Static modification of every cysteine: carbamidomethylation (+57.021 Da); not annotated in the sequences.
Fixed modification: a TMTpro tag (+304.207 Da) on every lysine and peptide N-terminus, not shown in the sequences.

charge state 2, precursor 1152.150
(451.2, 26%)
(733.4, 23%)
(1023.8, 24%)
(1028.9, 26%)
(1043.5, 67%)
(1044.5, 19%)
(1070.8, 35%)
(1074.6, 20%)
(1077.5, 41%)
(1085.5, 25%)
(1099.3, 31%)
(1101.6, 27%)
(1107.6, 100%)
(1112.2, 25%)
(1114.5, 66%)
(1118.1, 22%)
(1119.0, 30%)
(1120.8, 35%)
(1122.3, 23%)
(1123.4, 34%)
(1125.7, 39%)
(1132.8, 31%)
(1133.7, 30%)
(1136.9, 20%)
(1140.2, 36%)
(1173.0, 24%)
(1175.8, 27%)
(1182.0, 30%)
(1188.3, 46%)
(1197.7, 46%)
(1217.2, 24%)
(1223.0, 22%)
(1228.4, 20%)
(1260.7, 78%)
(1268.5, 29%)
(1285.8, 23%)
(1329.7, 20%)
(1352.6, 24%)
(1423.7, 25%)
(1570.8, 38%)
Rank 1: LISDFYPGAVEVAWK, probability 0.99
Modified residues: only the fixed ones
Elemental formula: C98[13C]14H169N19[15N]4O28
Theoretical neutral mass: 2302.2859 Da
Precursor neutral mass: 2302.285 Da
Order not fixed by the main ion series: L1-D4, P7-G8, V10-W14
Peak annotations:
451.2 y1
733.4 b4
1043.5 b6
1044.5 b6 iso1
1197.7 b8
1260.7 y9
1268.5 b9
1423.7 y10
1570.8 y11

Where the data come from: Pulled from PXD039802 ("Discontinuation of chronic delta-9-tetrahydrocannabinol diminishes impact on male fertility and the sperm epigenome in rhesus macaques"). Biological source: Macaca mulatta. Adult male rhesus macaques consumed daily THC edibles with stepwise dose increases, then stopped THC; each animal served as its own control. Seminal fluid was sampled before THC, at moderate and heavy THC doses, and after discontinuation, and compared by TMT quantitative proteomics. Protease for the digest: trypsin. Data acquired on Orbitrap Fusion. Expect fragment mass errors of up to 0.5 m/z.